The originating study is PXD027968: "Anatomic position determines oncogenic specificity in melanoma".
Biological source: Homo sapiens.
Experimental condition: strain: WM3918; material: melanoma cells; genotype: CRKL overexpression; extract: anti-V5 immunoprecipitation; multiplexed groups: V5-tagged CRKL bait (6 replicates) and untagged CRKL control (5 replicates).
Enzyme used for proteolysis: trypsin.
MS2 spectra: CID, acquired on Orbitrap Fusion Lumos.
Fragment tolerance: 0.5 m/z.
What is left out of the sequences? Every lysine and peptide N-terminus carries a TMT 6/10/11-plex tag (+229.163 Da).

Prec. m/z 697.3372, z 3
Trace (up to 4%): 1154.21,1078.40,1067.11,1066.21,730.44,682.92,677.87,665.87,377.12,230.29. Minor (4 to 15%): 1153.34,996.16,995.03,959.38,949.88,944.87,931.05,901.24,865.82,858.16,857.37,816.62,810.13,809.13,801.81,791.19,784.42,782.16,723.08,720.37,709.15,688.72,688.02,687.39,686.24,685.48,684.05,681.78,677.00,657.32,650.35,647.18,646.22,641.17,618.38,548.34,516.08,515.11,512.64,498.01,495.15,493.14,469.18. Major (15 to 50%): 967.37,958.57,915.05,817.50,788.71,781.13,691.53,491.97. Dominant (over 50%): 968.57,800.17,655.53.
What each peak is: 515.11 [y5+]; 646.22 [y6+]; 809.13 [y7+]; 1066.21 [y9+]; 1153.34 [y10+]; 655.53 [y11++]; 800.17 [y14++]; 857.37 [y15++]; 377.12 [b1+]; 491.97 [b2+]; 781.13 [b5+]; 469.18 [b6++]; 512.64 [b7++]; 548.34 [b8++]; 641.17 [b9++]; 723.08 [b10++]; 788.71 [b11++]; 816.62 [b12++]; 915.05 [b14++]; 958.57 [b15++]; 691.53 [parent-H2O+++]; 493.14 [b2+ isotope]; 516.08 [y5+ isotope]; 782.16 [b5+ isotope]; 1154.21 [y10+ isotope]
Proposed peptides:
1) FDSSDRSAWYMGPVSR | 99%
PTMs: only the fixed ones | Calculated mass: 2088.9890 Da | Mass error: +0.4 ppm | Explained intensity: 58% | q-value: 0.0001 | From protein: Crk-like protein (CRKL, P46109) | Protein positions: 6-21 | Taxon: Homo sapiens | Observed mass: 2088.990 Da | Order not fixed by the main ion series: S3-D5, P13-V14